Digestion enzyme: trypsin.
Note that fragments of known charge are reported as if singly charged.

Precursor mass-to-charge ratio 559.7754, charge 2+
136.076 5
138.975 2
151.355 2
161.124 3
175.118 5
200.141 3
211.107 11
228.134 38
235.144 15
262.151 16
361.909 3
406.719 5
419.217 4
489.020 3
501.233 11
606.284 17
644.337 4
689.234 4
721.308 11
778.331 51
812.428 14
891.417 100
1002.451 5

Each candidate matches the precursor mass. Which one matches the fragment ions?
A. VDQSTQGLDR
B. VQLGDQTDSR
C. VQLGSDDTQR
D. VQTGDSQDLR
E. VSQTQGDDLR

B
A count of matched b and y ions gives 1 for A, 7 for B, 5 for C, 4 for D and 1 for E.

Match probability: 0.99
Fragment annotation:
- y1, 175.118
- y2, 262.151
- y5, 606.284
- y6, 721.308
- y7, 778.331
- y8, 891.417
- b2, 228.134
- y9-17, 1002.451
- y9-18^2, 501.233
- b2-17, 211.107
- a2, 200.141